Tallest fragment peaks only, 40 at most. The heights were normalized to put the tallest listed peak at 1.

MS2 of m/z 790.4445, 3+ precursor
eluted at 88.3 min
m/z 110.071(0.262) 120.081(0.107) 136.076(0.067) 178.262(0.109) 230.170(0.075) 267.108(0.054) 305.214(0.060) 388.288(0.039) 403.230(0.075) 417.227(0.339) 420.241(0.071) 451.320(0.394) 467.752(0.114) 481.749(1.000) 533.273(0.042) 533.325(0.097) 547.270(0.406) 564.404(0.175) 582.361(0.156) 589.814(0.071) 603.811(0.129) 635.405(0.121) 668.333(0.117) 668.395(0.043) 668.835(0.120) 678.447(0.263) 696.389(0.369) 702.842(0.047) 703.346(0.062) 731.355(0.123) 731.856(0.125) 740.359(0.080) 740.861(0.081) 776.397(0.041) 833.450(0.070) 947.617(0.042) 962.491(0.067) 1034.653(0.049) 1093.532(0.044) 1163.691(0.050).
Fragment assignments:
451.32,y1
564.40,y2
678.45,y3
947.62,y6
1034.65,y7
1163.69,y8
420.24,b1
533.33,b2
696.39,b3
833.45,b4
417.23,b4^2+
962.49,b5
481.75,b5^2+
1093.53,b6
547.27,b6^2+
603.81,b7^2+
668.33,b8^2+
740.36,b10^2+
702.84,b9-H2O^2+
731.36,b10-H2O^2+
668.40,a3
267.11,internal HE
110.07,imm H
136.08,imm Y
305.21,whole tag
668.84,b8^2+ 13C
703.35,b9-H2O^2+ 13C
731.86,b10-H2O^2+ 13C
740.86,b10^2+ 13C
ID: (+304.21)-DLYHEMIESGVINLK(+304.21)
Confidence in the match: 0.99
Not ruled out: none close
Calculated monoisotopic mass: 2368.2958 Da
Mass error: +6.7 ppm
Share of listed intensity explained: 83%
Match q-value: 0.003
Source protein: ATP synthase F(1) complex catalytic subunit beta, mitochondrial (Atp5f1b, P56480)
Location: 245-259
Protein's organism: Mus musculus
Order taken from the database: V11-I12

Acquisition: The sample was prepared from Mus musculus. Sample details: material: heart. Protease: trypsin. Fragmentation was carried out by HCD, with Orbitrap Fusion Lumos as the instrument.